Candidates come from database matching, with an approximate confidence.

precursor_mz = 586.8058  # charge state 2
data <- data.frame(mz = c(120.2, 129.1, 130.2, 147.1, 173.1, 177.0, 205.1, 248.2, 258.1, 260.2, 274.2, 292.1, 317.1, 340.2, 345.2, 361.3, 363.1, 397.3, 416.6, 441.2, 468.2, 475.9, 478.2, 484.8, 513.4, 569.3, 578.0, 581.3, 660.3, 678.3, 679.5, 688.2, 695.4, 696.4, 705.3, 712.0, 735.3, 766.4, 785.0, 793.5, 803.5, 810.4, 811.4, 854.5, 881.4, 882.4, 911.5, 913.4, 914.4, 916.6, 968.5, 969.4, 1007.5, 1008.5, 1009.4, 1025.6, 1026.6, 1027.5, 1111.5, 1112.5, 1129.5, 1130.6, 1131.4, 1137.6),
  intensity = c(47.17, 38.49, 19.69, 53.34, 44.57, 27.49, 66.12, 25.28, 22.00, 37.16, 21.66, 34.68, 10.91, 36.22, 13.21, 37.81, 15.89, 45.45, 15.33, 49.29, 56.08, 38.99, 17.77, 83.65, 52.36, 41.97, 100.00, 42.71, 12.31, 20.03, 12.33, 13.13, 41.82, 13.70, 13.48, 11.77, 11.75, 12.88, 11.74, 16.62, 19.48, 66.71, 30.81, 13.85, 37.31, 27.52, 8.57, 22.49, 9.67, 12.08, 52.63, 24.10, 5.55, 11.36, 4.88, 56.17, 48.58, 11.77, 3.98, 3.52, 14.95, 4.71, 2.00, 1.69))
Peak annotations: 147.1 y(1), 260.2 y(2), 397.3 y(3), 468.2 y(4), 581.3 y(5), 695.4 y(6), 810.4 y(7), 881.4 y(8), 441.2 y(8) 2+, 968.5 y(9), 484.8 y(9) 2+, 1025.6 y(10), 513.4 y(10) 2+, 205.1 b(2), 292.1 b(3), 363.1 b(4), 478.2 b(5), 705.3 b(7), 913.4 b(9), 129.1 y(1)-H2O, 678.3 y(6)-NH3, 1007.5 y(10)-H2O, 274.2 b(3)-H2O, 345.2 b(4)-H2O, 688.2 b(7)-NH3, 177.0 a(2), 1008.5 b(10)-H2O or y(10)-NH3, 578.0 precursor-H2O 2+, 696.4 y(6) isotope, 811.4 y(7) isotope, 914.4 b(9) isotope, 969.4 y(9) isotope
Best candidate: FGSADNIAHLK
Confidence: 0.99
Share of listed intensity explained: 66%
Bond coverage: 10 of 10
Observed mass: 1171.597 Da
Residues whose order the peaks leave open: none

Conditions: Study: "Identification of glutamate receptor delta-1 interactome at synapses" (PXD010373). Organism of origin: Mus musculus. Sample conditions: strain: Swiss; material: brain synaptic membrane fraction; time: postnatal day 15; extract: immunoprecipitation, on-bead tryptic digest. The digesting enzyme was trypsin. Spectra from Orbitrap Fusion Lumos, fragmentation method HCD. Expect fragment mass errors of up to 0.5 m/z.